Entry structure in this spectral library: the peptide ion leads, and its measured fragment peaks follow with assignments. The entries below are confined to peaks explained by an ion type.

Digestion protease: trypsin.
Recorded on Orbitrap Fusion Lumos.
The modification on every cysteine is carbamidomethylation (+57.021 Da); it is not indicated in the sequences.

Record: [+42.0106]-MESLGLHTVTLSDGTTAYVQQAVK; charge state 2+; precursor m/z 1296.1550
110.071	24	immonium H
129.102	10	y_1-H2O
130.086	8	y_1-NH3
136.076	18	immonium Y
147.113	21	y_1
174.059	11	b_1
200.103	7	internal QA
228.134	11	internal VQ
239.114	19	internal HT
246.181	12	y_2
257.125	15	internal QQ
299.172	9	internal QAV
303.102	16	b_2
317.218	24	y_3
328.162	12	internal QQA
372.121	37	b_3-H2O
390.132	41	b_3
409.220	11	internal GLHT
428.252	16	y_4-NH3
445.278	30	y_4
485.205	47	b_4-H2O
503.216	26	b_4
556.312	25	y_5-NH3
560.236	100	b_5
573.336	44	y_5
672.403	18	y_6
782.390	19	a_7
810.379	67	b_7
893.414	33	b_8-H2O
911.427	72	b_8
951.494	8	y_18-NH3++
992.486	46	b_9-H2O
1010.493	43	b_9
1093.535	44	b_10-H2O
1111.527	14	b_10
1165.613	27	y_11
1206.612	37	b_11-H2O
1367.659	8	y_13
1426.690	19	b_13
1667.796	19	b_16-H2O
Confidence in the match: 99%

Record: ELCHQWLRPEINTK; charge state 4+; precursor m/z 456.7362
102.054	9	a_1
110.071	44	immonium H
129.102	49	y_1-H2O
130.086	28	y_1-NH3
133.043	49	immonium C(cam)
147.112	35	y_1
159.091	21	immonium W
215.139	31	a_2
225.123	10	b_2-H2O
248.160	28	y_2
266.124	16	internal HQ
270.100	12	internal CH-CO
298.096	66	internal CH
362.202	21	y_3
426.157	12	internal CHQ
429.245	10	y_7++
496.287	10	internal LRPE
527.939	50	y_12+++
553.270	9	b_8-H2O++
610.804	11	b_9++
650.266	9	b_5-H2O
701.378	18	y_6
711.378	11	y_11++
970.564	66	y_8
1156.641	49	y_9
1267.684	58	y_10-NH3
1284.706	69	y_10
1331.625	24	b_10-H2O
1421.761	55	y_11
1564.777	100	y_12-NH3
Confidence in the match: 99%

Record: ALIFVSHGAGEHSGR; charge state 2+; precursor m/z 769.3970
110.071	5	immonium H
120.080	4	immonium F
157.133	12	a_2
175.119	5	y_1
185.128	26	b_2
197.103	2	internal SH-CO
225.098	5	internal SH
227.174	1	internal LI
232.140	3	y_2
233.165	4	internal IF-CO
261.160	8	internal IF
282.120	1	internal SHG
298.212	43	b_3
319.172	4	y_3
360.229	2	internal IFV
417.284	7	a_4
445.278	11	b_4
447.261	1	internal IFVS
456.230	12	y_4
488.719	2	y_10-H2O++
544.348	2	b_5
585.267	1	y_5
642.291	9	y_6
713.333	10	y_7
733.880	2	y_14++
750.429	2	b_7-H2O
825.455	2	b_8
890.395	2	y_9-NH3
907.410	58	y_9
976.436	4	y_10-H2O
977.424	4	y_10-NH3
994.442	100	y_10
1075.509	2	y_11-H2O
1082.558	2	b_11
1093.512	45	y_11
1222.567	2	y_12-H2O
1240.577	60	y_12
1353.662	20	y_13
Confidence in the match: 99%

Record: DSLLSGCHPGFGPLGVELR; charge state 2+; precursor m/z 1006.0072
110.071	9	immonium H
133.043	1	immonium C(cam)
155.081	1	internal PG
158.093	1	y_1-NH3
175.118	7	y_1
201.122	2	internal SL
203.066	2	b_2
235.119	2	internal HP
271.176	1	y_2-NH3
288.202	9	y_2
298.139	14	b_3-H2O
316.150	9	b_3
359.172	1	internal PGFG
411.223	1	b_4-H2O
417.241	2	y_3
429.234	7	b_4
498.258	1	b_5-H2O
516.268	2	b_5
573.335	3	y_5
639.851	3	y_12++
748.384	1	y_14++
783.476	4	y_7
840.494	12	y_8
870.373	9	b_8
987.557	3	y_9
996.984	1	precursor-H2O++
1044.581	7	y_10
1124.605	3	y_11-NH3
1141.633	100	y_11
1228.547	2	b_12
1260.677	5	y_12-H2O
1278.691	10	y_12
1438.693	2	b_14
1495.748	4	y_14
1582.773	17	y_15
1695.862	6	y_16
1895.984	4	y_18
2011.006	41	precursor
Confidence in the match: 99%